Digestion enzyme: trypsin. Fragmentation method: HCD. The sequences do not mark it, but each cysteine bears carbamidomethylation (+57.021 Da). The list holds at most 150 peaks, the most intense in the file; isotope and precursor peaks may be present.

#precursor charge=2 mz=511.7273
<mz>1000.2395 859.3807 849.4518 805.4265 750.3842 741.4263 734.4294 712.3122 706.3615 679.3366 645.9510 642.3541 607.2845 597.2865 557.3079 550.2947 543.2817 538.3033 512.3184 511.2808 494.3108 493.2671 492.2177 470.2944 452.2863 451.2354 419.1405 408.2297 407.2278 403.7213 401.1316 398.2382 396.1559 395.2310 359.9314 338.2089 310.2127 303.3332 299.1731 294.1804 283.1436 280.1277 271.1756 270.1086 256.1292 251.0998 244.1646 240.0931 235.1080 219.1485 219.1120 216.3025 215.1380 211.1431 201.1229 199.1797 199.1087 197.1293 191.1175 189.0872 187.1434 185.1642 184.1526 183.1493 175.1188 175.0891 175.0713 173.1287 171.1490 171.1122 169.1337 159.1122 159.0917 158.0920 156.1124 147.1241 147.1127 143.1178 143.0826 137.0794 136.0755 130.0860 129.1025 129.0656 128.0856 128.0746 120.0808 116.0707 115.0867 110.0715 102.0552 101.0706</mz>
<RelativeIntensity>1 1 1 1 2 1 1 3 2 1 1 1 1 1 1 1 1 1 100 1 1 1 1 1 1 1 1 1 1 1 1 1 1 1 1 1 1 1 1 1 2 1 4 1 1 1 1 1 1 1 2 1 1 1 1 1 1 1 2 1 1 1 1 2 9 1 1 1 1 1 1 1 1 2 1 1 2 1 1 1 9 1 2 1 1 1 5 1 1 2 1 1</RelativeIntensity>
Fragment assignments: 120.08: immonium F; 129.10: y1-18; 130.09: y1-17; 136.08: immonium Y; 137.08: immonium Y+i; 147.11: y1; 283.14: a2; 294.18: y2; 395.23: y3; 419.14: internal DSDT; 597.29: y5; 712.31: y6; 859.38: y7
Candidate: YFDSDTFK, fairly confident, 90%
Calculated monoisotopic mass: 1021.4393 Da; Share of listed intensity explained: 15%; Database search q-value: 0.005; Specificity: one end was not made by the enzyme